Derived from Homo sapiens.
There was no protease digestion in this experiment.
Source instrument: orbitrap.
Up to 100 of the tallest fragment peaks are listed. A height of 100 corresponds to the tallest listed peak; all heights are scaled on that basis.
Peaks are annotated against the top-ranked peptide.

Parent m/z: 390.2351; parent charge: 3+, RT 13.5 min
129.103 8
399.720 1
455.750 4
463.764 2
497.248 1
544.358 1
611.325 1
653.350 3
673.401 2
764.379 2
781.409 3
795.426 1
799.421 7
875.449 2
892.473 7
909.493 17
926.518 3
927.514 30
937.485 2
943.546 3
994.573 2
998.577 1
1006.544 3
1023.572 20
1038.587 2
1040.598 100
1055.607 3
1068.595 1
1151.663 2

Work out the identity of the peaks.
{"y4": 544.358, "y5": 673.401, "y7": 943.546, "y8": 1040.598, "y7-NH3": 926.518, "y7-NH3++": 463.764, "y8-NH3": 1023.572, "b7-NH3": 892.473, "int. PNRE": 497.248, "int. PNRER": 653.350, "int. PNRERQ": 781.409}

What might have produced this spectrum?
KPNRERQKL
P(correct): 99%

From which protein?
Inositol 1,4,5-trisphosphate-gated calcium channel ITPR1 (ITPR1, Q14643), residues 501 to 509 (not unique: other genes encoding it, 2).